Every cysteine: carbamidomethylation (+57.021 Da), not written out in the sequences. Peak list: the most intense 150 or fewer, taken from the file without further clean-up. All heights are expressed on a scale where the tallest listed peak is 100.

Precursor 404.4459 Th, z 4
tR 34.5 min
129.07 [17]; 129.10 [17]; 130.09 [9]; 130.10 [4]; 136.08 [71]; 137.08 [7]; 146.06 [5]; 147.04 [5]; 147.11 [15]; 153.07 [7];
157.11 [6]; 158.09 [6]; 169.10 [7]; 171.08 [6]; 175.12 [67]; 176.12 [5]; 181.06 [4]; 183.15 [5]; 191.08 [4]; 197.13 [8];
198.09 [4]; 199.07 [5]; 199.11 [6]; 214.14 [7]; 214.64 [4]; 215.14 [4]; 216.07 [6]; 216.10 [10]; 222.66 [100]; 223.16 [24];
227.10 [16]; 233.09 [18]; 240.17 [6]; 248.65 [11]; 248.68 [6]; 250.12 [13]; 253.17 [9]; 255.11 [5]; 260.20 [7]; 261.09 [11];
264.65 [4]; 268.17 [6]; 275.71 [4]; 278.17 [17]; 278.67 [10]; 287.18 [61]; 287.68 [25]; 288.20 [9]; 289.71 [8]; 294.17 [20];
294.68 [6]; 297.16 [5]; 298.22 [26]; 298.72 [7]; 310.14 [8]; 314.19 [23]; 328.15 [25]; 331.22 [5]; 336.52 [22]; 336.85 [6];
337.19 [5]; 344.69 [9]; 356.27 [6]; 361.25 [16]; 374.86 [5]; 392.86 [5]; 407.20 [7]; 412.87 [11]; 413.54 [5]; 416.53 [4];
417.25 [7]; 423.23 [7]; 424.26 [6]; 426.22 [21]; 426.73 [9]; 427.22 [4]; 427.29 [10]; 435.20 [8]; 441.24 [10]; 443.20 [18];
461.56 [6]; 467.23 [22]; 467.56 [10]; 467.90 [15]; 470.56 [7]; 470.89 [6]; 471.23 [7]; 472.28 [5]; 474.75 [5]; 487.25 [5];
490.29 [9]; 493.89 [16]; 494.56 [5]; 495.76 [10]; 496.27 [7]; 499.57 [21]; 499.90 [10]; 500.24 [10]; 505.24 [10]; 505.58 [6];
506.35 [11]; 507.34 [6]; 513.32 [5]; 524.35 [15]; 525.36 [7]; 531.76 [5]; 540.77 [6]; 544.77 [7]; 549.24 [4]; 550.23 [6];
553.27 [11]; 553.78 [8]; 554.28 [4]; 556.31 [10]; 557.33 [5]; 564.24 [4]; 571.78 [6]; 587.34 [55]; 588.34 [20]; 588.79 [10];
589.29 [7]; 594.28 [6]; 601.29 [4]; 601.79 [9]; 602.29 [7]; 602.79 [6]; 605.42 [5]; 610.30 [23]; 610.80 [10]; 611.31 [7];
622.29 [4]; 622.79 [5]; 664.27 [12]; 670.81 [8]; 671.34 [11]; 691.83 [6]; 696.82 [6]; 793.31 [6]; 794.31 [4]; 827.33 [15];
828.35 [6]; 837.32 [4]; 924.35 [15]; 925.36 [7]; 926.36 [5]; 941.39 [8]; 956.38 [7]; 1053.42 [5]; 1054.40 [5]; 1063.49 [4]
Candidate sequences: {"TNYNDRYDEIRR": "99%"}
Theoretical neutral mass: 1613.7546 Da
Bond coverage: 11 of 11
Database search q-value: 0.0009
Species: Mus musculus
Identified fragments: 136.08: immonium Y | 137.08: immonium Y M+1 | 157.11: y(1)-H2O | 158.09: y(1)-NH3 | 175.12: y(1) | 176.12: y(1) M+1 | 198.09: b(2)-H2O | 199.07: b(2)-NH3 | 214.14: y(3)-NH3++ | 214.64: y(3)-NH3++ M+1 | 216.10: b(2) | 222.66: y(3)++ | 223.16: y(3)++ M+1 | 278.17: y(4)-H2O++ | 278.67: y(4)-NH3++ | 287.18: y(4)++ | 287.68: y(4)++ M+1 | 314.19: y(2)-NH3 | 331.22: y(2) | 336.52: y(7)+++ | 336.85: y(7)+++ M+1 | 337.19: y(7)+++ M+2 | 344.69: y(5)++ | 374.86: y(8)+++ | 412.87: y(9)+++ | 426.22: y(6)++ | 426.73: y(6)++ M+1 | 427.22: y(6)++ M+2 | 435.20: int(DRY) | 467.23: y(10)+++ | 467.56: y(10)+++ M+1 | 467.90: y(10)+++ M+2 | 495.76: y(7)-NH3++ | 496.27: y(7)-NH3++ M+1 | 505.24: y(11)+++ | 505.58: y(11)+++ M+1 | 549.24: int(YNDR) | 553.27: y(8)-NH3++ | 553.78: y(8)-NH3++ M+1 | 554.28: y(8)-NH3++ M+2 | 564.24: int(RYDE) | 610.30: y(9)-NH3++ | 610.80: y(9)-NH3++ M+1 | 611.31: y(9)-NH3++ M+2 | 671.34: y(5)-NH3 | 691.83: y(10)-NH3++
Probably mixed in: KKVPAVPETLK, 3+, precursor 403.92. Ions: 147.11: y(1) | 260.20: y(2) | 356.27: b(3) | 361.25: y(3) | 490.29: y(4) | 524.35: b(5) | 587.34: y(5)

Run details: This sample is of Mus musculus origin. Sample details: strain: CD-1 IGS. The digest was prepared with trypsin. MS used: Orbitrap Fusion.